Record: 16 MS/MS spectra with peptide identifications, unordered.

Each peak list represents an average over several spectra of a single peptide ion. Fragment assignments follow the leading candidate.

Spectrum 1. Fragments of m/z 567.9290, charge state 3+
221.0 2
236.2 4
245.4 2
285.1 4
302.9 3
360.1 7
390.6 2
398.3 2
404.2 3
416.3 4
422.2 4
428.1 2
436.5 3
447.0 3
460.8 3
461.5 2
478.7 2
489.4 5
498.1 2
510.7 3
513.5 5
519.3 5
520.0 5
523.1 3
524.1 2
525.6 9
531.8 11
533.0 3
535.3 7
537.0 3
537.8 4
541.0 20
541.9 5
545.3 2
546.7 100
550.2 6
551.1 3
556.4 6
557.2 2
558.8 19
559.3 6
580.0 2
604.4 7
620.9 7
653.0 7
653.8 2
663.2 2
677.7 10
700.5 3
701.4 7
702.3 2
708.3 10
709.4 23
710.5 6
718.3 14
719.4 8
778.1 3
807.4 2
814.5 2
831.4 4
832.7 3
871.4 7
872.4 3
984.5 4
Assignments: y5 at 604.4 | y6 +N at 718.3 | y7 +L at 831.4 | y7^2+ at 416.3 | y10^2+ +M[+15.9949]YY at 653.0 | y11^2+ +L at 709.4 | y12^2+ +H at 778.1 | b2 +M[+15.9949]H at 285.1 | b3 +L at 398.3 | b4 +M[+15.9949] at 545.3 | b5 +Y at 708.3 | b6 +Y at 871.4 | b7 +L at 984.5 | b8-H2O^2+ at 541.0 | y6 M+1 at 719.4 | b6 M+1 at 872.4
Candidates, best first:
* M[+15.9949]HLM[+15.9949]YYLNDEGKR	0.99
Elemental formula: C73H112N20O23S2; Theoretical neutral mass: 1700.7651 Da

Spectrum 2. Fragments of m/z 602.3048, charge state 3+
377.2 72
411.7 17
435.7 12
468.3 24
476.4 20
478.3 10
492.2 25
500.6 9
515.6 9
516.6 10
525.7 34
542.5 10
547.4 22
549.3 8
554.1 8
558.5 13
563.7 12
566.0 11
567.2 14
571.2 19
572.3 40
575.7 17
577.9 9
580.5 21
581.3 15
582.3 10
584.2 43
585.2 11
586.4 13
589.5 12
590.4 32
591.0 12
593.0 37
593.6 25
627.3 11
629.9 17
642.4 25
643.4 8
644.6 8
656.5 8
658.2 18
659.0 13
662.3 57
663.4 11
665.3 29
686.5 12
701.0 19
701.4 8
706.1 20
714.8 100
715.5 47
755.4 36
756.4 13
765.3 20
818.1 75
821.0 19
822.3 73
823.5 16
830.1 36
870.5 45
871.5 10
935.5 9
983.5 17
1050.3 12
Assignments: y3 +TEK at 377.2 | y4 +V at 476.4 | y5 +A at 547.4 | y6 +D at 662.3 | y7 +C[+57.0215] at 822.3 | y8 +L at 935.5 | y8^2+ at 468.3 | y9^2+ +D at 525.7 | b6 at 642.4 | b7 +I at 755.4 | b8 +D at 870.5 | b8^2+ at 435.7 | b9 +L at 983.5 | b9^2+ at 492.2 | b10^2+ +C[+57.0215] at 572.3 | b12^2+ +DA at 665.3 | b13^2+ +V at 714.8 | b14^2+ +T at 765.3 | b15^2+ +E at 830.1 | b12-H2O^2+ at 656.5 | b11^2+ or y11-H2O^2+ at 629.9 | b6 M+1 at 643.4 | y6 M+1 at 663.4 | b7 M+1 at 756.4 | b8 M+1 at 871.5
Candidates, best first:
* KGLDDLIDLC[+57.0215]DAVTEK	0.99
Elemental formula: C76H129N19O29S; Theoretical neutral mass: 1803.8924 Da

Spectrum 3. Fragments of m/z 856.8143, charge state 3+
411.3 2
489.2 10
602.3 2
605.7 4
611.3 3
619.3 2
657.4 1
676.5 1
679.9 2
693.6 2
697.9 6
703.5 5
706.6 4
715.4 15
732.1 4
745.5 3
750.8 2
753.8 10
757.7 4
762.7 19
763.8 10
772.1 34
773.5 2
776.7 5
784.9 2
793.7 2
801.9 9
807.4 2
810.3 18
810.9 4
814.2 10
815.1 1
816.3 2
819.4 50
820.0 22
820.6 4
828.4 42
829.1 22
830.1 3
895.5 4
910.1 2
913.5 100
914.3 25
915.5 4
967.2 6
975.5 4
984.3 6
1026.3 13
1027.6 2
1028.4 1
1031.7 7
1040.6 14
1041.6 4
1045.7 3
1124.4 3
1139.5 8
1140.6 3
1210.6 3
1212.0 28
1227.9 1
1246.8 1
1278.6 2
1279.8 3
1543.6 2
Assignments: y4 at 489.2 | y5 +L at 602.3 | y6 +T at 703.5 | y8 +PL at 913.5 | y9 +I at 1026.3 | y10 +L at 1139.5 | y11 +A at 1210.6 | b13^2+ at 679.9 | b14^2+ +A at 715.4 | b15^2+ +L at 772.1 | b16^2+ +I at 828.4 | b19^2+ +PLT at 984.3 | b20^2+ +L at 1040.6 | b23^2+ +DQV at 1212.0 | y8-H2O at 895.5 | b16-H2O^2+ at 819.4 | b20-H2O^2+ at 1031.7 | y10 M+1 at 1140.6
Candidates, best first:
* SSSVHPSSVLTYLALIPLTLDQVK	0.90
Elemental formula: C117H194N28O36; Theoretical neutral mass: 2567.4211 Da

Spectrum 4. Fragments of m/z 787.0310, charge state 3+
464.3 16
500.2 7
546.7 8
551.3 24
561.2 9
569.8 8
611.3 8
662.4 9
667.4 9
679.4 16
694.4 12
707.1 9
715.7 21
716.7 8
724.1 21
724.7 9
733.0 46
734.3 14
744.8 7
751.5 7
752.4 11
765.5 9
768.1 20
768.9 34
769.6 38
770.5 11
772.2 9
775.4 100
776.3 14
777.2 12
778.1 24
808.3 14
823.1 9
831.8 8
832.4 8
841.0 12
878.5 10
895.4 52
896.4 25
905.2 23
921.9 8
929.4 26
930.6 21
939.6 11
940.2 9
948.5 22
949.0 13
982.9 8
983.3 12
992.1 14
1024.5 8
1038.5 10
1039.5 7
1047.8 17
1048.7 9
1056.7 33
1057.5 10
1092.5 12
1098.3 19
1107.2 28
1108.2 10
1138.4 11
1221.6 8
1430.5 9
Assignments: y4 at 464.3 | y5 +S at 551.3 | y6 +Q at 679.4 | y7 +E at 808.3 | y8 +S at 895.4 | y9 +E at 1024.5 | y10 +N at 1138.4 | y10^2+ at 569.8 | y12 +YE at 1430.5 | y12^2+ at 715.7 | y14^2+ +TL at 823.1 | b4 at 500.2 | b9 at 1092.5 | b10 +E at 1221.6 | b10^2+ at 611.3 | b12^2+ +NE at 733.0 | b14^2+ +SE at 841.0 | b15^2+ +Q at 905.2 | b16^2+ +S at 948.5 | b17^2+ +S at 992.1 | b18^2+ +E at 1056.7 | b16-H2O^2+ at 939.6 | b17-H2O^2+ at 982.9 | b19^2+ or y19-H2O^2+ at 1107.2 | y8 M+1 at 896.4
Candidates, best first:
* KEELSQTLYENESEQSSETK	0.99
Elemental formula: C97H155N25O43; Theoretical neutral mass: 2358.0711 Da

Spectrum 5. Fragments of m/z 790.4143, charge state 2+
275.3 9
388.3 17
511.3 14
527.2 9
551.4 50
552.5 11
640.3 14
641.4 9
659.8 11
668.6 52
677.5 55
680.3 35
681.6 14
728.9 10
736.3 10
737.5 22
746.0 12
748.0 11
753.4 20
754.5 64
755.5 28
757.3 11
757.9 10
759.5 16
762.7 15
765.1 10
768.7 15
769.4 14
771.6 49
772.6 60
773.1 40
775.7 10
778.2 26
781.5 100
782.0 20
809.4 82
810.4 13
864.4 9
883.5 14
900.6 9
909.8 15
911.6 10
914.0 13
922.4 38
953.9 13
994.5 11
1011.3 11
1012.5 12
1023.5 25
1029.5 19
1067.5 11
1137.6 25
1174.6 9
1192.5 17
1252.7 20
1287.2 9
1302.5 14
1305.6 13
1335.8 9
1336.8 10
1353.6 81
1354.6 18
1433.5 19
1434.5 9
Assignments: y2 +QK at 275.3 | y3 +I at 388.3 | y4 +Y at 551.4 | y5 +E at 680.3 | y6 +E at 809.4 | y7 +I at 922.4 | y8 +T at 1023.5 | y9 +N at 1137.6 | y10 +D at 1252.7 | y11 +T at 1353.6 | y11^2+ at 677.5 | b7 at 771.6 | b8 +E at 900.6 | b9 +E at 1029.5 | b10 +Y at 1192.5 | b11 +I at 1305.6 | b6-H2O at 640.3 | b7-H2O at 753.4 | b8-NH3 at 883.5 | b9-NH3 at 1012.5 | b10-H2O at 1174.6 | p-H2O^2+ at 781.5 | y4 M+1 at 552.5 | y6 M+1 at 810.4 | y11 M+1 at 1354.6
Candidates, best first:
* LITDNTIEEYIQK	0.99
Elemental formula: C70H114N16O25; Theoretical neutral mass: 1578.8141 Da

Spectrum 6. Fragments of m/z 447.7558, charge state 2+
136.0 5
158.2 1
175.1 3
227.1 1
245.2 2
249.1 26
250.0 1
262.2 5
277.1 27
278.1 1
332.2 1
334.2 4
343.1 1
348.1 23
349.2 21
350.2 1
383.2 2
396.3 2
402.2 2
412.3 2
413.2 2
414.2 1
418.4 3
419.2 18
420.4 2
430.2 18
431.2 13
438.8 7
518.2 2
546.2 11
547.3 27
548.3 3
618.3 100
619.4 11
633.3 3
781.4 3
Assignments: y1 +R at 175.1 | y2 +S at 262.2 | y5 +VVS at 547.3 | y6 +A at 618.3 | y7 +Y at 781.4 | b2 +LY at 277.1 | b3 +A at 348.1 | b5 +VV at 546.2 | b6 +S at 633.3 | y4-H2O at 430.2 | a2 at 249.1 | a4 at 419.2 | a5 at 518.2 | p-H2O^2+ at 438.8 | immonium Y at 136.0 | y5 M+1 at 548.3 | y6 M+1 at 619.4
Candidates, best first:
* LYAVVSSR	0.99
Elemental formula: C40H67N11O12; Theoretical neutral mass: 893.4971 Da

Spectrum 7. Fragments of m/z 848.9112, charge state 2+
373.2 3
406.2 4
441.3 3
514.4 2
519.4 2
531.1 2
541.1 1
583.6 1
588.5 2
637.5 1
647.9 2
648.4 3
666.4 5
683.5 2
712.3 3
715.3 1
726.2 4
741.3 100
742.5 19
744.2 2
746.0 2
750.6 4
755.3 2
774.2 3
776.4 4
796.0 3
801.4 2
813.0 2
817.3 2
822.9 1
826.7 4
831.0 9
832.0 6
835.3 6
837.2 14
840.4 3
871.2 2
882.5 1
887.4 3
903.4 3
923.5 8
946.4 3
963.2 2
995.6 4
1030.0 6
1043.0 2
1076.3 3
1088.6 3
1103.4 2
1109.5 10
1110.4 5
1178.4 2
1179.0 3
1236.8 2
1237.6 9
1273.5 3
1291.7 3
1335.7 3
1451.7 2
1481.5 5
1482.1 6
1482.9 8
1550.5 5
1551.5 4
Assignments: y3 +C[+57.0215]VK at 406.2 | y5 +EL at 648.4 | y6 +Q at 776.4 | y7 +F at 923.5 | y8 +W at 1109.5 | y9 +Q at 1237.6 | y11^2+ +PF at 741.3 | b6 at 774.2 | b10 at 1291.7 | b11 +C[+57.0215] at 1451.7 | b7-H2O at 903.4 | b10-H2O at 1273.5 | y8 M+1 at 1110.4
Candidates, best first:
* SQPFQWFQELC[+57.0215]VK	0.99
Elemental formula: C79H113N19O21S; Theoretical neutral mass: 1695.8079 Da

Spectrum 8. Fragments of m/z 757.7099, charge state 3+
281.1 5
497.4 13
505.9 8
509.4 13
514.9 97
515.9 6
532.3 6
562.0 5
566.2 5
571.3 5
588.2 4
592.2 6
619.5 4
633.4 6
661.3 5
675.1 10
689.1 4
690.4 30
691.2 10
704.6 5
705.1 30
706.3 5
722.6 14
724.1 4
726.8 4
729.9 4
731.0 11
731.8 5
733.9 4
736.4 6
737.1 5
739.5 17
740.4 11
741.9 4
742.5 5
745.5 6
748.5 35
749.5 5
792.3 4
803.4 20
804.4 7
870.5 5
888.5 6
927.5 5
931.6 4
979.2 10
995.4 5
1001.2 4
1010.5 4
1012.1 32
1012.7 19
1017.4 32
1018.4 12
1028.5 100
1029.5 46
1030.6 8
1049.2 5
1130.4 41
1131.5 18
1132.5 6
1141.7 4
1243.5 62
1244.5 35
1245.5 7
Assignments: y5 at 633.4 | y6 +G at 690.4 | y7 +I at 803.4 | y8 +Q at 931.6 | y9 +P at 1028.5 | y9^2+ at 514.9 | y10 +I at 1141.7 | y10^2+ at 571.3 | y18^2+ at 1012.1 | y18^3+ at 675.1 | b6 at 661.3 | b8 +VQ at 888.5 | b9 +E at 1017.4 | b9^2+ at 509.4 | b10 +L at 1130.4 | b11 +I at 1243.5 | b19^2+ at 1049.2 | y9-H2O at 1010.5 | y7 M+1 at 804.4 | b9 M+1 at 1018.4 | y9 M+1 at 1029.5 | b10 M+1 at 1131.5 | b11 M+1 at 1244.5
Candidates, best first:
* Q[-17.0265]HPGEEVQELIPQIGTGHYR	0.99
Elemental formula: C100H151N29O32; Theoretical neutral mass: 2270.1080 Da

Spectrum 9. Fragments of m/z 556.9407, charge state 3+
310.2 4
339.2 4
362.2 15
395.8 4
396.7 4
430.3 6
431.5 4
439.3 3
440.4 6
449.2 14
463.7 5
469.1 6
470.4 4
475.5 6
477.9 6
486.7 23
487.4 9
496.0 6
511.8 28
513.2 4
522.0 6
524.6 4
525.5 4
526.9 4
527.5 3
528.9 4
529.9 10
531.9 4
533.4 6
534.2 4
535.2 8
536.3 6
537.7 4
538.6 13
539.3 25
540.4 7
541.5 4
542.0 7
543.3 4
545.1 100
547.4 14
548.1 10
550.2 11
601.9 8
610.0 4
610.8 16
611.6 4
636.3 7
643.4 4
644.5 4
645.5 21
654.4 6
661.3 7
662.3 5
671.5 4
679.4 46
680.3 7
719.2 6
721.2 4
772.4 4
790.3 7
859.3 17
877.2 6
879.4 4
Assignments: y3 +SQK at 362.2 | y4 +S at 449.2 | y5 +T at 550.2 | y6 +E at 679.4 | y8 +SI at 879.4 | b7 at 790.3 | b11^2+ at 610.8 | y6-H2O at 661.3 | b9-H2O^2+ at 486.7 | b11-H2O^2+ at 601.9 | b12-H2O^2+ at 645.5 | y6 M+1 at 680.3
Candidates, best first:
* QVQDTFASIETSSQK	0.99
Elemental formula: C70H113N19O28; Theoretical neutral mass: 1667.8002 Da

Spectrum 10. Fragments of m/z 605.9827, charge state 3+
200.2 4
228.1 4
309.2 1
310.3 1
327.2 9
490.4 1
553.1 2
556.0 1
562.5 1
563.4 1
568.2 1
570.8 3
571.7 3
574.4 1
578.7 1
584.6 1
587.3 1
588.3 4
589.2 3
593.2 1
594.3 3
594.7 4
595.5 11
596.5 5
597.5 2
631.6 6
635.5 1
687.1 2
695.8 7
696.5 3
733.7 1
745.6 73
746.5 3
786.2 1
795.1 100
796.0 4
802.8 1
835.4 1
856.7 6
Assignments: y12^2+ at 631.6 | y13^2+ +E at 695.8 | y14^2+ +V at 745.6 | y15^2+ +V at 795.1 | b2 +NL at 228.1 | b3 +V at 327.2 | b6-NH3 at 595.5 | a2 at 200.2 | b6-NH3 M+1 at 596.5
Candidates, best first:
* NLVVEGIDDTAEGEVKK	0.90
Elemental formula: C77H130N20O30; Theoretical neutral mass: 1814.9262 Da

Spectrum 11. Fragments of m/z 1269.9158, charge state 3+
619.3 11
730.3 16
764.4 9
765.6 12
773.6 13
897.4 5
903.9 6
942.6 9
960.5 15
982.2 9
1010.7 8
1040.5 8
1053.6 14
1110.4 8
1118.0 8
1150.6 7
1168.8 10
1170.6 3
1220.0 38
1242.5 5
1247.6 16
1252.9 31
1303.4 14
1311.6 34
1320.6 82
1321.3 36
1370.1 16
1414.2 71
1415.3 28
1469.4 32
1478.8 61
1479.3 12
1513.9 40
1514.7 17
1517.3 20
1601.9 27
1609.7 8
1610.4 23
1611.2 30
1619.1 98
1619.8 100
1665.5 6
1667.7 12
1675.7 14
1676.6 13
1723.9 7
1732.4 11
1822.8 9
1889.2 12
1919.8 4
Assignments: y6 at 619.3 | y16^2+ at 903.9 | y17 +N at 1919.8 | y17^2+ at 960.5 | y19^2+ +SV at 1053.6 | y20^2+ +E at 1118.0 | y22^2+ +FG at 1220.0 | y24^2+ +SN at 1320.6 | y25^2+ +V at 1370.1 | y28^2+ +AES at 1513.9 | y30^2+ +PL at 1619.1 | y31^2+ +N at 1675.7 | b11 at 1168.8 | y10-NH3 at 1110.4 | y24-H2O^2+ at 1311.6 | y30-H2O^2+ at 1609.7 | b7-H2O at 764.4 | b11-H2O at 1150.6 | b31-H2O^2+ at 1665.5 | b34-NH3^2+ or b34-H2O^2+ at 1822.8
Candidates, best first:
* LSEQNPLAESVSNFGESVNNFSNSEHQENGTNSLK	0.90
Elemental formula: C158H243N47O63; Theoretical neutral mass: 3806.7256 Da

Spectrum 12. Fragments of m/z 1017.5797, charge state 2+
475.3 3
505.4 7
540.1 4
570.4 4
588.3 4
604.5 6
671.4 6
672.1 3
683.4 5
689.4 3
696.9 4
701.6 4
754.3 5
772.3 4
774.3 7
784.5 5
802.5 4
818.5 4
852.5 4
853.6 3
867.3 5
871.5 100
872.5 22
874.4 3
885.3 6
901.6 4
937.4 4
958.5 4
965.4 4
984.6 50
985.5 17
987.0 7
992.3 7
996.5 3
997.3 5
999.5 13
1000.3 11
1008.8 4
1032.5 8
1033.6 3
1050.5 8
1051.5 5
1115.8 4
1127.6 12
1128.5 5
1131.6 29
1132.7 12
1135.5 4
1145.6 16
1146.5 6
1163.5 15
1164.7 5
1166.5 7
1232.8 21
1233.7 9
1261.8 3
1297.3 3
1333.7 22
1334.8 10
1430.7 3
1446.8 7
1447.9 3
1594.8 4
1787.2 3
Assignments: y9 at 871.5 | y10 +L at 984.6 | y11 +F at 1131.6 | y12 +T at 1232.8 | y13 +T at 1333.7 | y14 +L at 1446.8 | b5 at 588.3 | b7 +LT at 802.5 | b9 +TF at 1050.5 | b10 +L at 1163.5 | b13 +PGI at 1430.7 | b6-H2O at 683.4 | b7-H2O at 784.5 | b9-H2O at 1032.5 | b10-H2O at 1145.6 | y9 M+1 at 872.5 | y10 M+1 at 985.5 | b9-H2O M+1 at 1033.6 | b9 M+1 at 1051.5 | y11 M+1 at 1132.7 | b10-H2O M+1 at 1146.5 | b10 M+1 at 1164.7 | y12 M+1 at 1233.7 | y13 M+1 at 1334.8 | y14 M+1 at 1447.9
Candidates, best first:
* LPTEFLTTFLPGIVSGLTK	0.99
Elemental formula: C97H156N20O27; Theoretical neutral mass: 2033.1449 Da

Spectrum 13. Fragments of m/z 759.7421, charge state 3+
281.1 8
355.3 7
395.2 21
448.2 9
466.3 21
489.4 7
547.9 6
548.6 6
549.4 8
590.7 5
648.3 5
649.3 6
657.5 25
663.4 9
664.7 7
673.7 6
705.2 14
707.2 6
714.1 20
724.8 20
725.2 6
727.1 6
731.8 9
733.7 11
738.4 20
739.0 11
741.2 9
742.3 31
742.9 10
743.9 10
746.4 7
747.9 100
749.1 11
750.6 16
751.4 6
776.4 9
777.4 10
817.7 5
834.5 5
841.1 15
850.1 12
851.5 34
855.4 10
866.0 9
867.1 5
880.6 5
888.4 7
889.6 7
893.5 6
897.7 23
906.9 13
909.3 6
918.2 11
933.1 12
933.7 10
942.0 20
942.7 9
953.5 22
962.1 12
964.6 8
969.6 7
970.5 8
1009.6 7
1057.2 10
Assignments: y3 +TM[+15.9949]K at 395.2 | y4 +A at 466.3 | y8 at 851.5 | y9 +L at 964.6 | y19^2+ at 962.1 | b3 +QLI at 355.3 | b13^2+ at 657.5 | b14^2+ +L at 714.1 | b15^2+ +G at 742.3 | b17^2+ +NT at 850.1 | b18^2+ +L at 906.9 | b19^2+ +A at 942.0 | y4-H2O at 448.2 | y6-NH3 at 663.4 | y7-H2O at 776.4 | y7-NH3 at 777.4 | y8-NH3 at 834.5 | y20-H2O^2+ at 1009.6 | b15-H2O^2+ at 733.7 | b17-H2O^2+ at 841.1 | b18-H2O^2+ at 897.7 | b19-H2O^2+ at 933.1 | b21-H2O^2+ at 1057.2
Candidates, best first:
* QLISSNSSNLIGVLGNTLATM[+15.9949]K	0.90
Elemental formula: C96H169N27O34S; Theoretical neutral mass: 2276.2046 Da

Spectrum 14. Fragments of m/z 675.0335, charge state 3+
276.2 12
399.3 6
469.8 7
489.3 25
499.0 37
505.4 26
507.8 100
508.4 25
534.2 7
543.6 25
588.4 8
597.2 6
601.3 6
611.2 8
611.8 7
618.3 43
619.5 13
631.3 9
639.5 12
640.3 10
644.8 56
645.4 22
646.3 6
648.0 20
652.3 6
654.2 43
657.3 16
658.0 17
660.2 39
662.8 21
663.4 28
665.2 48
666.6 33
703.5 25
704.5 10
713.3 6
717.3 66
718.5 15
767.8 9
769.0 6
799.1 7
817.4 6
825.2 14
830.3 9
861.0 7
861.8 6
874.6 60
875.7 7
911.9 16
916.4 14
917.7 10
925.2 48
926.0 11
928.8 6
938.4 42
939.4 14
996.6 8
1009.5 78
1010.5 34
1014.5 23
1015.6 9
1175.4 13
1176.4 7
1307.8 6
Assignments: y2 +TR at 276.2 | y4 +NV at 489.3 | y5 +E at 618.3 | y6 +V at 717.3 | y7 +I at 830.3 | y9 +PS at 1014.5 | y9^2+ at 507.8 | y10^2+ +A at 543.6 | b8 at 938.4 | b8^2+ at 469.8 | b9 +A at 1009.5 | b9^2+ at 505.4 | b11^2+ +PS at 597.2 | b12^2+ +I at 654.2 | b13^2+ +V at 703.5 | b14^2+ +E at 767.8 | b16^2+ +NV at 874.6 | b17^2+ +T at 925.2 | y5-NH3 at 601.3 | y9-H2O at 996.6 | y10-H2O^2+ at 534.2 | b11-H2O^2+ at 588.4 | b12-H2O^2+ at 644.8 | b15^2+ or b7 at 825.2 | b8 M+1 at 939.4 | b9 M+1 at 1010.5 | y9 M+1 at 1015.6
Candidates, best first:
* LPEGIEWIAPSIVENVTR	0.99
Elemental formula: C92H147N23O28; Theoretical neutral mass: 2022.0786 Da

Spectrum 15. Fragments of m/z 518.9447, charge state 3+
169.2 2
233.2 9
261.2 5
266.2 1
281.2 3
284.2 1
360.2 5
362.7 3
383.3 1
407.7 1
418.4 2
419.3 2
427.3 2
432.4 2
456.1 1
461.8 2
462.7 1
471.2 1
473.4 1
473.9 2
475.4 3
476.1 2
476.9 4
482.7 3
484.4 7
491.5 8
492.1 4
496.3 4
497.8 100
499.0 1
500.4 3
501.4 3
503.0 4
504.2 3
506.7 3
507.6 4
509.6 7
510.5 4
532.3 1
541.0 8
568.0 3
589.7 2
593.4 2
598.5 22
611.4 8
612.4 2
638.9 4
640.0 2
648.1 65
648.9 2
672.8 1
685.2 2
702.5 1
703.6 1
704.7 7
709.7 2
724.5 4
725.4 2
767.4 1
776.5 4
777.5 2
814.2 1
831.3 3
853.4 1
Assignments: y4 at 496.3 | y5 +D at 611.4 | y6 +L at 724.5 | y6^2+ at 362.7 | y7^2+ +E at 427.3 | y8^2+ +N at 484.4 | y9^2+ +L at 541.0 | y10^2+ +D at 598.5 | y11^2+ +V at 648.1 | b2 +M[+15.9949]L at 261.2 | b3 +V at 360.2 | a2 at 233.2 | y5 M+1 at 612.4 | y6 M+1 at 725.4
Candidates, best first:
* M[+15.9949]LVDLNELDLVHK	0.99
Elemental formula: C68H115N17O22S; Theoretical neutral mass: 1553.8123 Da

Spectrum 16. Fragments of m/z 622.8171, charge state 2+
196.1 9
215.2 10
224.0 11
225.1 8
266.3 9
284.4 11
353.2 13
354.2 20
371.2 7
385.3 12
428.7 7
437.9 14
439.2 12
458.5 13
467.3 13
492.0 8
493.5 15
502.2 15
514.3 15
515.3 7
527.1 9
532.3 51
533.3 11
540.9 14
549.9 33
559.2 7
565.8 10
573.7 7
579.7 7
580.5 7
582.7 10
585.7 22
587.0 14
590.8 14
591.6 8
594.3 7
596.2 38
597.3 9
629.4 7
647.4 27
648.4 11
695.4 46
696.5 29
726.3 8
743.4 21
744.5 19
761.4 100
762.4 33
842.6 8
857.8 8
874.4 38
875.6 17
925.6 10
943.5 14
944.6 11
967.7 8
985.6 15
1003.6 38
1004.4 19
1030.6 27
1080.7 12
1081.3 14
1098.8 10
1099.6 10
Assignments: y3 +THK at 385.3 | y4 +F at 532.3 | y5 +D at 647.4 | y6 +N at 761.4 | y7 +I at 874.4 | y7^2+ at 437.9 | y8 +E at 1003.6 | b3 +QLE at 371.2 | y4-H2O at 514.3 | y5-H2O at 629.4 | y6-H2O at 743.4 | y7-H2O^2+ at 428.7 | b3-H2O at 353.2 | b3-NH3 at 354.2 | b4-NH3 at 467.3 | b6-H2O at 695.4 | b8-H2O at 943.5 | b9^2+ or y9-H2O^2+ at 549.9 | y4 M+1 at 533.3 | y5 M+1 at 648.4 | y6 M+1 at 762.4 | y7 M+1 at 875.6 | b8-H2O M+1 at 944.6 | y8 M+1 at 1004.4
Candidates, best first:
* QLEINDFTHK	0.99
Elemental formula: C55H85N15O18; Theoretical neutral mass: 1243.6197 Da

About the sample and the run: Sample origin: Schizosaccharomyces pombe. Spectra were acquired by CID fragmentation. The fragment scans are low resolution (about ±0.5 m/z).